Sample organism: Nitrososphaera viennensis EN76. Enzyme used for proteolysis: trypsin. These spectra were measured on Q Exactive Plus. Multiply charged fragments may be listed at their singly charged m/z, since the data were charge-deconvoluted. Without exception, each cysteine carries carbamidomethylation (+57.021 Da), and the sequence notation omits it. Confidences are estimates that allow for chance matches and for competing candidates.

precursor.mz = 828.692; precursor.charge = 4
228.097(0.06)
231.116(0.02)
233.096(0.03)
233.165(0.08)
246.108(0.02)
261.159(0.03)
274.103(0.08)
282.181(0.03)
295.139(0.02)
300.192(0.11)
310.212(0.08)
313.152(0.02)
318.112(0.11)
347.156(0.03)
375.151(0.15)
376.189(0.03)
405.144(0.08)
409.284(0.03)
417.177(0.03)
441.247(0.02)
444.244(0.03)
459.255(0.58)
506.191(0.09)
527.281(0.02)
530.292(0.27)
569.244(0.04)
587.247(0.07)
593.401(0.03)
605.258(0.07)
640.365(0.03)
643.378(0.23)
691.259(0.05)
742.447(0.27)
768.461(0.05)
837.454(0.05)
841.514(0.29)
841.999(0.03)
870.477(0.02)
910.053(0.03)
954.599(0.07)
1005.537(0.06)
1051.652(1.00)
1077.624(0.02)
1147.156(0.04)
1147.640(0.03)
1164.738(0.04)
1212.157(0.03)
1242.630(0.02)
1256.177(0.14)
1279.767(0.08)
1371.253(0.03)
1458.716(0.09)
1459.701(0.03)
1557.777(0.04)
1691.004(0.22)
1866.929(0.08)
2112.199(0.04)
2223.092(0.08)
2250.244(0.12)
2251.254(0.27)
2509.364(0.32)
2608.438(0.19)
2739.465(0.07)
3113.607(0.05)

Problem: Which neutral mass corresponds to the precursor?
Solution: Taking the proton mass 1.00728 off the m/z and then multiplying by 4 gives 3310.739 Da.

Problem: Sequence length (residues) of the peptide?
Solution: A total of 31 residues.

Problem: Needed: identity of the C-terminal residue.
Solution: K, that is, lysine.

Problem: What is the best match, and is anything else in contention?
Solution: VVTSGEMVSEDEMVKPVSKDIPIVVLAPSQK
Probability correct: 0.99
Other contenders: none

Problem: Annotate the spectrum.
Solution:
228.097 → int TSG-H2O
231.116 → int MV
246.108 → int TSG
274.103 → int SGE
282.181 → b3-H2O
295.139 → int PSQ-H2O
300.192 → b3
310.212 → int PIV
313.152 → int PSQ
318.112 → int GEM
375.151 → int TSGE
405.144 → int SGEM
409.284 → int PIVV
441.247 → y4-H2O
444.244 → b5
459.255 → y4
527.281 → int PVSKD
530.292 → y5
593.401 → int PIVVLA
640.365 → int PVSKDI
643.378 → y6
742.447 → y7
841.514 → y8
910.053 → y17(2+)
954.599 → y9
1051.652 → y10
1147.156 → y21(2+)
1164.738 → y11
1279.767 → y12
1691.004 → y16
2509.364 → y23
2608.438 → y24
2739.465 → y25
3113.607 → y29

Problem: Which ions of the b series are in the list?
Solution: b3 and b5.

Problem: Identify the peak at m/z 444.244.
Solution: mz=444.244; ion=b5; description=the first 5 residues (VVTSG), charge 1+

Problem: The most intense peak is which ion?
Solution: m/z 1051.652 is labelled y10, which refers to the last 10 residues (PIVVLAPSQK), charge 1+.